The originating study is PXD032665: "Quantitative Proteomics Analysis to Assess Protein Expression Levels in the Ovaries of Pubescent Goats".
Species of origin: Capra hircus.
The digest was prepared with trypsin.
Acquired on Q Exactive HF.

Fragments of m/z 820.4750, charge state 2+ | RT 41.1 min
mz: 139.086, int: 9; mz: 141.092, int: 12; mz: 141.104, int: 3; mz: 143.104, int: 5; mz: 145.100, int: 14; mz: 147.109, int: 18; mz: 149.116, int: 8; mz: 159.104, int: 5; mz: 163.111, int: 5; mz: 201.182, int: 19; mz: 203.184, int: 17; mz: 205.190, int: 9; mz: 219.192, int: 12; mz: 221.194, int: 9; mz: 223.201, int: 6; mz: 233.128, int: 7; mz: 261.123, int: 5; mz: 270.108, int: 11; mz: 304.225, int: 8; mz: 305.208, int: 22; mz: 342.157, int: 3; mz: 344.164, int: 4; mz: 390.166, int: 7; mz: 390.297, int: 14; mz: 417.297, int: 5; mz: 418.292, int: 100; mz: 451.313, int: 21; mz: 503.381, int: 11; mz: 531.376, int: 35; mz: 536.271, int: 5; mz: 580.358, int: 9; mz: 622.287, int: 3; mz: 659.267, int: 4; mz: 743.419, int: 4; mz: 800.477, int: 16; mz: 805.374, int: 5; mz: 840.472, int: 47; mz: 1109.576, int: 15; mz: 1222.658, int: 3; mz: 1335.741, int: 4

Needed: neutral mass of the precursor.
1638.935 Da [(m/z − 1.00728) × 2].

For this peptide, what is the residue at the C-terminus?
Lysine [K].

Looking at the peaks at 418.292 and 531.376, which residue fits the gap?
Gap: 113.084 | Match: leucine or isoleucine (L/I) | Residue mass: 113.084

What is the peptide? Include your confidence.
- [iTRAQ8plex]-LLPGDPYEK[iTRAQ8plex] - 99%

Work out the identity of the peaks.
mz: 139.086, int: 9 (unknown); mz: 141.092, int: 12 (unknown); mz: 141.104, int: 3 (unknown); mz: 143.104, int: 5 (unknown); mz: 145.100, int: 14 (unknown); mz: 147.109, int: 18 (unknown); mz: 149.116, int: 8 (unknown); mz: 159.104, int: 5 (unknown); mz: 163.111, int: 5 (unknown); mz: 201.182, int: 19 (unknown); mz: 203.184, int: 17 (unknown); mz: 205.190, int: 9 (unknown); mz: 219.192, int: 12 (unknown); mz: 221.194, int: 9 (unknown); mz: 223.201, int: 6 (unknown); mz: 233.128, int: 7 (PY-CO internal); mz: 261.123, int: 5 (PY internal); mz: 270.108, int: 11 (PGD internal); mz: 304.225, int: 8 (unknown); mz: 305.208, int: 22 (tag ion); mz: 342.157, int: 3 (unknown); mz: 344.164, int: 4 (unknown); mz: 390.166, int: 7 (PYE internal); mz: 390.297, int: 14 (a1); mz: 417.297, int: 5 (unknown); mz: 418.292, int: 100 (b1); mz: 451.313, int: 21 (y1); mz: 503.381, int: 11 (a2); mz: 531.376, int: 35 (b2); mz: 536.271, int: 5 (unknown); mz: 580.358, int: 9 (y2); mz: 622.287, int: 3 (unknown); mz: 659.267, int: 4 (PGDPYE internal); mz: 743.419, int: 4 (y3); mz: 800.477, int: 16 (b5); mz: 805.374, int: 5 (unknown); mz: 840.472, int: 47 (y4); mz: 1109.576, int: 15 (y7); mz: 1222.658, int: 3 (y8); mz: 1335.741, int: 4 (unknown)

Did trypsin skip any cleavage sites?
Missed sites: 0.

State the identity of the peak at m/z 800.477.
The signal at m/z 800.477 is annotated b5: the first 5 residues (LLPGD), charge 1+.